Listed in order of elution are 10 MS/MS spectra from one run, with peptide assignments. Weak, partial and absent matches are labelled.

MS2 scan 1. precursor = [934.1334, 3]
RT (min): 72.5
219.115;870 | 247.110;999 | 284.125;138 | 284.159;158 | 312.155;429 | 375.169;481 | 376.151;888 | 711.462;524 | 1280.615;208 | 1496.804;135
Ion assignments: y_6 at 711.46; y_14 at 1496.80; b_2 at 247.11; b_3 at 376.15; b_3-CH4SO at 312.16; a_2 at 219.12
Peptide call: M[Oxidation]VEPTSGEVEIDGESVLQGDPVALRR isolated at M+1 (confidence 0.60)

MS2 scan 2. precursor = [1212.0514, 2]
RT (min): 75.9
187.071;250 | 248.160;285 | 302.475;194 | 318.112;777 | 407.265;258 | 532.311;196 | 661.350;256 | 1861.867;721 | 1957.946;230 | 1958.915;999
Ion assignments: y_2 at 248.16; y_5 at 532.31; y_6 at 661.35; b_2 at 187.07; b_3 at 318.11; internal PPIV at 407.27
Peptide call: EGMFPPIVMDEERDDEGNITK isolated at M+1 (confidence 0.90)

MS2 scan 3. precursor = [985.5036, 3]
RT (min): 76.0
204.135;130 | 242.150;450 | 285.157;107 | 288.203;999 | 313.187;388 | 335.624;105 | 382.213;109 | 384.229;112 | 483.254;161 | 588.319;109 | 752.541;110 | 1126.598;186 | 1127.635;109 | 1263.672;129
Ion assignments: y_2 at 288.20; y_11 at 1263.67; b_3 at 242.15; b_4 at 313.19; b_5 at 384.23
Peptide call: AVAAASTPVVSAIGHENDHPLLDDVADLR isolated at M+1 (confidence 0.40); alternatively AVAAASTPVVSAIGHEN[Deamidated]DHPLLDDVADLR (confidence 0.20)
The extra dalton could be deamidation or an isotope peak.

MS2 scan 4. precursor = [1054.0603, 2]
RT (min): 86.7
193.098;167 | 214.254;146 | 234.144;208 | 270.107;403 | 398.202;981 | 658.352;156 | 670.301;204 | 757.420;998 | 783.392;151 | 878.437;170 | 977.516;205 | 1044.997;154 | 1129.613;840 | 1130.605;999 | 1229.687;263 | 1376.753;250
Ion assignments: y_2 at 234.14; y_10 at 1129.61; b_8 at 878.44; b_9 at 977.52; a_2 at 193.10; internal PGD at 270.11; internal PGDK at 398.20; internal PGDKLF at 658.35; internal PTDQLD at 670.30
Peptide call: GYPGDKLFVPTDQLDLLSK isolated at M+1 (confidence 0.55)

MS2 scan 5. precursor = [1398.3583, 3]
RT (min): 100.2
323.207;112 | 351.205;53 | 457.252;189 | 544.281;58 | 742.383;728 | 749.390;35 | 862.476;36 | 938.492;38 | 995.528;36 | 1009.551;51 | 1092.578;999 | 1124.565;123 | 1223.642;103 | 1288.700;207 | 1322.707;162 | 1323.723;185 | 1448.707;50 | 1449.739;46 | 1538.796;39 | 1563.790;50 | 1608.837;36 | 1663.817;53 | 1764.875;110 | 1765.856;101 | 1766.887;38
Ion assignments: y_4 at 457.25; y_5 at 544.28; y_7 at 742.38; y_9 at 938.49; y_10 at 995.53; y_11 at 1092.58; y_13 at 1288.70; y_16 at 1663.82; y_17 at 1764.88; b_7 at 749.39; b_8 at 862.48; b_9 at 1009.55; b_10 at 1124.57; b_11 at 1223.64; b_12 at 1322.71; b_15 at 1608.84
Peptide call: LGLEHQALFDVVSQASGQC[Carbamidomethyl]WSITTNC[Carbamidomethyl]PVPGPVPTSPANR isolated at M+2 (confidence 0.85)

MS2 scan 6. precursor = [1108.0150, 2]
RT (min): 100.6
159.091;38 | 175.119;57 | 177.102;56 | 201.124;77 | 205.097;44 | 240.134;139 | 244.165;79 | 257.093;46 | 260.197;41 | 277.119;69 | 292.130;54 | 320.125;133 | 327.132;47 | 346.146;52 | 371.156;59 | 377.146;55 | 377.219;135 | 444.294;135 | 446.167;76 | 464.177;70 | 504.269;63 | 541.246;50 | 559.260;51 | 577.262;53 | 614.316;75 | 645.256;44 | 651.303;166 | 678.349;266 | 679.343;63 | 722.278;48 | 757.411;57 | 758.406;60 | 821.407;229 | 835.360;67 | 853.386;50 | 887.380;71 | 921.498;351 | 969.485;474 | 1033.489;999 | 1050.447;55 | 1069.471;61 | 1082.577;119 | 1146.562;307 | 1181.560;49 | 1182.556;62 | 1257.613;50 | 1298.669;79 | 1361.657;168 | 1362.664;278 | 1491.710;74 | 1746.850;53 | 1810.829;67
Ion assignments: y_2 at 260.20; y_4 at 504.27; y_5 at 651.30; y_7 at 821.41; y_9 at 1033.49; y_10 at 1146.56; y_12 at 1361.66; b_2 at 201.12; b_6 at 577.26; b_11 at 1181.56; y_7-CH4SO at 757.41; y_9-CH4SO at 969.49; y_10-CH4SO at 1082.58; y_11-NH3 at 1257.61; b_3-H2O at 240.13; b_8-H2O at 835.36; b_10-H2O at 1050.45; internal GF-CO at 177.10; internal GF at 205.10; internal FE at 277.12; internal SGF at 292.13; internal FGD at 320.13; internal GFGD at 377.15; internal PDGLM[Oxidation]D at 645.26; b_11 13C at 1182.56; y_12 13C at 1362.66
Peptide call: LSGFGDFESQLPDGLM[Oxidation]DELK isolated at M+1 (confidence 0.85)

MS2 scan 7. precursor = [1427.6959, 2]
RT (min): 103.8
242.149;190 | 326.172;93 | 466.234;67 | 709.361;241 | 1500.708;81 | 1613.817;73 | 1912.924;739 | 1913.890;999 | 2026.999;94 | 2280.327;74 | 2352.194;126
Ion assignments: y_4 at 466.23; y_7 at 709.36; y_14 at 1500.71; y_15 at 1613.82; y_18 at 1912.92; b_2 at 242.15; internal PDL at 326.17
Peptide call: IQC[Carbamidomethyl]TPDLLPSDITGNQIYDAATGSFR isolated at M+1 (confidence 0.60)

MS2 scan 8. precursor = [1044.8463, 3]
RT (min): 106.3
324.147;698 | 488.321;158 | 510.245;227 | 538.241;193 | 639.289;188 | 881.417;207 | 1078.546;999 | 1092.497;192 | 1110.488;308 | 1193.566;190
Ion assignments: y_4 at 488.32; y_10 at 1078.55; b_4 at 538.24; b_5 at 639.29; b_7 at 881.42; b_9 at 1110.49; a_4 at 510.25; internal WH at 324.15
Peptide call: VDWHTELNDPVVRDYVDGEGFAELLSR isolated at M+1 (confidence 0.90)

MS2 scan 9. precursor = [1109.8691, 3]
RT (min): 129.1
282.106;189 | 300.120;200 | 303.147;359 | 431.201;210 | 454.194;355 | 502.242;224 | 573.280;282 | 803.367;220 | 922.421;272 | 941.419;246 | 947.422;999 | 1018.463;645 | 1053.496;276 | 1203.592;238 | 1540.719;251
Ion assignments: y_2 at 303.15; y_3 at 431.20; y_4 at 502.24; y_5 at 573.28; y_7 at 803.37; y_9 at 947.42; y_10 at 1018.46; b_10 at 1053.50; internal PDS at 300.12
Peptide call: EAGTGYFDVISTALNPDSATLALAGSTEAAQFH isolated at M+2 (confidence 0.70); alternatively EAGTGYFDVISTALN[Deamidated]PDSATLALAGSTEAAQFH isolated at M+1 (confidence 0.20)
The extra dalton could be deamidation or an isotope peak.

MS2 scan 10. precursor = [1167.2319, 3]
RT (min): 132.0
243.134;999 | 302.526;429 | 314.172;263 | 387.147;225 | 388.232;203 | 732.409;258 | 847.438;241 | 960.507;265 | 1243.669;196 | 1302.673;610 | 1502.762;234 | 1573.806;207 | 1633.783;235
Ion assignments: y_6 at 732.41; y_7 at 847.44; y_8 at 960.51; y_12 at 1302.67; y_14 at 1502.76; y_15 at 1573.81; b_2 at 243.13; b_3 at 314.17
Peptide call: IEAGETFDVAETFGEAEKAAEGGEVIDLMEALR isolated at M+2 (confidence 0.90)

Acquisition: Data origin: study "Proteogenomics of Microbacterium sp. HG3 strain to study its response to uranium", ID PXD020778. The sample under study is from Microbacterium sp. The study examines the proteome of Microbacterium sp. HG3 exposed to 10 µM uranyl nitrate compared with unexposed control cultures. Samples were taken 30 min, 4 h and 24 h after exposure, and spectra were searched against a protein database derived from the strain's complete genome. The sample: strain: HG3. enzyme=trypsin. The measurements were made on Q Exactive HF.